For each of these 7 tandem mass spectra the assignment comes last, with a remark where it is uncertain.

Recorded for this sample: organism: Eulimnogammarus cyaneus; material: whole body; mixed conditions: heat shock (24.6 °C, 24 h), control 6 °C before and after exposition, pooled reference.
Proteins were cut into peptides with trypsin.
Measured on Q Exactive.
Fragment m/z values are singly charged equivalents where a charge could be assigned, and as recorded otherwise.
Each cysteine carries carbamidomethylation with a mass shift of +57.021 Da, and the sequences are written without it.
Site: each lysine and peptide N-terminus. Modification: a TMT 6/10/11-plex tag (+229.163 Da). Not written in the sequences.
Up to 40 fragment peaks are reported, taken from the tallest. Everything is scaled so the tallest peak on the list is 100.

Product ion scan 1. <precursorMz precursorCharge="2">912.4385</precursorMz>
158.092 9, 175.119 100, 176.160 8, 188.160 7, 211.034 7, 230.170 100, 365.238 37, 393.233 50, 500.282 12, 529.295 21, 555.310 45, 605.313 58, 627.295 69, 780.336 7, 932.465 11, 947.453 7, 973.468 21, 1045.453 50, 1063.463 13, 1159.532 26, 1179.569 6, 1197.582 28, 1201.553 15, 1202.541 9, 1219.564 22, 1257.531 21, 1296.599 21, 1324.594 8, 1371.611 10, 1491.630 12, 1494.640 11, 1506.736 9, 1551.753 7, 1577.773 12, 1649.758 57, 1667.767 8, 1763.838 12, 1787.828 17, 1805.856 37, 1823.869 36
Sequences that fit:
- YPDHQPMGFPLDR with a sodium ion in place of a proton (+21.982 Da); the site is not settled 40%
What each peak is: 175.119 -> y1 | 230.170 -> whole tag | 627.295 -> b3 | 1649.758 -> b12 | 393.233 -> b1 | 365.238 -> a1 | 1823.869 -> parent | 1197.582 -> y10 | 1296.599 -> a9 | 500.282 -> y4 | 932.465 -> y8 | 158.092 -> y1-NH3 | 1324.594 -> b9 | 1179.569 -> y10-H2O

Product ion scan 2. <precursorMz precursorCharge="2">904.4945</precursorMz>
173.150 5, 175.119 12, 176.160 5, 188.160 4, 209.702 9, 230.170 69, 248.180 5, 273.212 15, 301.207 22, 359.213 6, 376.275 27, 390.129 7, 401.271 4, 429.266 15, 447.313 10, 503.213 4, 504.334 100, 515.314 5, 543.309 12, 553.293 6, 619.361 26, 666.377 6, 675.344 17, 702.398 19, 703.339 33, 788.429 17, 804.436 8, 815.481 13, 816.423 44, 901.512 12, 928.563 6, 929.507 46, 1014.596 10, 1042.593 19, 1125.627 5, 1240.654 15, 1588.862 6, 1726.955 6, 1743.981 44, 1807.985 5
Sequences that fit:
- EHGLVFMETSAK at M+1 75%
What each peak is: 230.170 -> whole tag | 376.275 -> y1 | 447.313 -> y2 | 359.213 -> b1 | 666.377 -> b4 | 553.293 -> b3

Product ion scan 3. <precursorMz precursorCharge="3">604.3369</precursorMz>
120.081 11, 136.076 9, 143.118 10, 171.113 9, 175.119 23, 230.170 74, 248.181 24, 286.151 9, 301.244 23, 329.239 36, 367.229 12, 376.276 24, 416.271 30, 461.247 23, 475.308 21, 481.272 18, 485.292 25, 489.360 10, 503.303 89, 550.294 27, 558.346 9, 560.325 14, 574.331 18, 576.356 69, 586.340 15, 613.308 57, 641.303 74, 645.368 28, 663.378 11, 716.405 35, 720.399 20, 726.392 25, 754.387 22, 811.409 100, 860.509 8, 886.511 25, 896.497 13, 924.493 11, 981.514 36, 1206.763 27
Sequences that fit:
- HGGCLGLGLAALGTQR at M+1 99%
What each peak is: 811.409 -> b6 | 230.170 -> whole tag | 641.303 -> b4 | 613.308 -> a4 | 981.514 -> b8 | 716.405 -> y7 | 645.368 -> y6 | 726.392 -> a5 | 886.511 -> y9 | 461.247 -> y4 | 175.119 -> y1 | 754.387 -> b5 | 574.331 -> y5 | 481.272 -> b3 | 896.497 -> a7 | 367.229 -> b1 | 924.493 -> b7 | 143.118 -> internal LG-CO | 171.113 -> internal LG | 286.151 -> y2-NH3

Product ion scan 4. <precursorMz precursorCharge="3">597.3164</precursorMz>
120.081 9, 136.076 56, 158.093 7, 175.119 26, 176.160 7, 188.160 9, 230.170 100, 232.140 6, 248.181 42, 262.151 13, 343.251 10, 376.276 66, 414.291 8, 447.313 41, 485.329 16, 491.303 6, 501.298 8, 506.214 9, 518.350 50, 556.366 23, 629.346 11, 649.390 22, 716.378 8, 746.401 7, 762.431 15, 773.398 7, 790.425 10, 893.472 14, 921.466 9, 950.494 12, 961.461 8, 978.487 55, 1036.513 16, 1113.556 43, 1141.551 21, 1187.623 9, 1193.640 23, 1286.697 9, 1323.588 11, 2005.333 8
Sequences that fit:
- RDTSTMGYMAAK 99%
Error: +0.3 ppm
What each peak is: 230.170 -> whole tag | 376.276 -> y1 | 136.076 -> imm Y | 978.487 -> b7 | 518.350 -> y3 | 1113.556 -> a8 | 447.313 -> y2 | 649.390 -> y4 | 1141.551 -> b8 | 762.431 -> a5 | 893.472 -> a6 | 950.494 -> a7 | 790.425 -> b5 | 921.466 -> b6 | 501.298 -> b2 | 961.461 -> b7-NH3 | 773.398 -> b5-NH3

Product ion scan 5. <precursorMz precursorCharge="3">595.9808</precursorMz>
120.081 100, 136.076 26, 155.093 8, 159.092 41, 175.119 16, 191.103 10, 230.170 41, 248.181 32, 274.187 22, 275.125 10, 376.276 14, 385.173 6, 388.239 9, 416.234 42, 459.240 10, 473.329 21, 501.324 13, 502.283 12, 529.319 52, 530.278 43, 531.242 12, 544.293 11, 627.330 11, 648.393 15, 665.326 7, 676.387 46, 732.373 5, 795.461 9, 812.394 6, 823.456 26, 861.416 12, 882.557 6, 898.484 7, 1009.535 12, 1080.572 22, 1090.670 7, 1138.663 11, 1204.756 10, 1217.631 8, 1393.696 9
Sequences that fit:
- GELFFWAHHQLTA 99%
Error: +0.2 ppm
What each peak is: 120.081 -> imm F | 529.319 -> b3 | 676.387 -> b4 | 416.234 -> b2 | 230.170 -> whole tag | 159.092 -> imm W | 823.456 -> b5 | 1080.572 -> b7 | 648.393 -> a4 | 501.324 -> a3 | 1009.535 -> b6 | 191.103 -> y2 | 275.125 -> internal HH | 388.239 -> a2 | 795.461 -> a5 | 1217.631 -> b8

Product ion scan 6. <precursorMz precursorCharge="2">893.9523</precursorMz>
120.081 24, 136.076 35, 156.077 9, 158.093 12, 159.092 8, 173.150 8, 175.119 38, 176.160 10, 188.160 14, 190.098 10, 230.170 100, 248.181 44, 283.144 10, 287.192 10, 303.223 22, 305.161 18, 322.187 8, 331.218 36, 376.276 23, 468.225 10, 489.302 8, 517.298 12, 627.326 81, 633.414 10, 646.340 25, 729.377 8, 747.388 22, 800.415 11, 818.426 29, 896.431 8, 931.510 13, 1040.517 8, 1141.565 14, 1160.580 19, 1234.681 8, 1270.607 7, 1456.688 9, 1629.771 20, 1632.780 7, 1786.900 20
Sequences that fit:
- TWETAINN[Deamidated]AAYFR 99%
Error: +0.6 ppm
What each peak is: 230.170 -> whole tag | 627.326 -> y5 | 175.119 -> y1 | 331.218 -> b1 | 136.076 -> imm Y | 818.426 -> b5 | 646.340 -> b3 | 120.081 -> imm F | 303.223 -> a1 | 747.388 -> b4 | 1786.900 -> parent | 1160.580 -> b8 | 305.161 -> y2-NH3 | 1141.565 -> y10 | 931.510 -> b6 | 158.093 -> y1-NH3 | 517.298 -> b2 | 800.415 -> b5-H2O | 468.225 -> y3-NH3 | 1456.688 -> y12 | 489.302 -> a2 | 729.377 -> b4-H2O | 1040.517 -> y9 | 159.092 -> imm W | 322.187 -> y2 | 1270.607 -> y11

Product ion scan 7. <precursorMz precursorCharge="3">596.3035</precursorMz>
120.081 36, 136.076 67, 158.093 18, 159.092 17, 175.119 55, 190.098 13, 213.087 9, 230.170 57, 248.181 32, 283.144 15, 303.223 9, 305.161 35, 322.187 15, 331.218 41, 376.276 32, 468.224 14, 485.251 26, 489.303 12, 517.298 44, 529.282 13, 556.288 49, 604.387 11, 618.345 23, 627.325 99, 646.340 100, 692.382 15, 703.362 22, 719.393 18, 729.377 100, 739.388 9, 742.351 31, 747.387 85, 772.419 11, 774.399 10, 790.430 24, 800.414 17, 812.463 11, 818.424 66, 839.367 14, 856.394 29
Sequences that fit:
- TWETAINN[Deamidated]AAYFR 99%
Error: -0.1 ppm
What each peak is: 729.377 -> b4-H2O | 646.340 -> b3 | 627.325 -> y5 | 747.387 -> b4 | 136.076 -> imm Y | 818.424 -> b5 | 230.170 -> whole tag | 175.119 -> y1 | 556.288 -> y4 | 517.298 -> b2 | 331.218 -> b1 | 120.081 -> imm F | 305.161 -> y2-NH3 | 742.351 -> y6 | 856.394 -> y7 | 485.251 -> y3 | 790.430 -> a5 | 618.345 -> a3 | 158.093 -> y1-NH3 | 719.393 -> a4 | 800.414 -> b5-H2O | 159.092 -> imm W | 322.187 -> y2 | 468.224 -> y3-NH3 | 839.367 -> y7-NH3 | 489.303 -> a2 | 303.223 -> a1